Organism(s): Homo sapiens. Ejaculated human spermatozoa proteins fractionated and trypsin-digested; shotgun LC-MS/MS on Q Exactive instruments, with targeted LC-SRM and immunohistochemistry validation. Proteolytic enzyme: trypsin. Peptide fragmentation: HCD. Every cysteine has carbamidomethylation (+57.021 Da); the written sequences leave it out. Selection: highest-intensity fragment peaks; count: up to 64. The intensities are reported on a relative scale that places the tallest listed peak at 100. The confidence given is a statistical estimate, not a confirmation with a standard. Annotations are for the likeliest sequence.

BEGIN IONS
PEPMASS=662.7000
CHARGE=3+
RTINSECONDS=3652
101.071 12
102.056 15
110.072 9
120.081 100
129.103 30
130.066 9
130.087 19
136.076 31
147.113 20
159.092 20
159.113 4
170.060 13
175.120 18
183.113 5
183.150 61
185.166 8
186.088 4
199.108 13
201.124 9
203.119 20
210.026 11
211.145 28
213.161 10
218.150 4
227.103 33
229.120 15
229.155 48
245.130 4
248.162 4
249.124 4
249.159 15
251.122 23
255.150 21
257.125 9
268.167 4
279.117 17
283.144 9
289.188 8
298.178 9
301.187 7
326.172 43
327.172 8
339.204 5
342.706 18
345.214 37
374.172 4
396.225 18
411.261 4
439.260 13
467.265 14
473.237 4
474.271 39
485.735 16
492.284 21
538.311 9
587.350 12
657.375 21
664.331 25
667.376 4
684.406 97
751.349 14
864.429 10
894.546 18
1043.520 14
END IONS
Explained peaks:
imm Q 101.071
imm E 102.056
imm F 120.081
y1-H2O 129.103
y1-NH3 130.087
y1 147.113
y2-NH3 201.124
y2 218.150
a2 251.122
internal GQA 257.125
internal PIG 268.167
b2 279.117
y3 289.188
internal PEV 326.172
y7²⁺ 342.706
internal FPE 374.172
internal PIGQ 396.225
y9-NH3²⁺ 439.260
internal PIGQA 467.265
internal FPEV 473.237
y5 474.271
y6 587.350
y7-NH3 667.376
y7 684.406
b6 751.349
b7 864.429
y9 894.546
Peptide call: FMFPEVIVEPIPIGQAAK - confident
Modifications: none
Molecular formula: C95H148N20O24S
Theoretical neutral mass: 1985.0696 Da
Error: +4.3 ppm
Protein: Nucleoside diphosphate kinase homolog 5 (NME5, P56597)
Protein positions: 141-158
Residues the ladder does not order: F1-M2, F3-V6, V8-E9, P10-I11, G14-Q15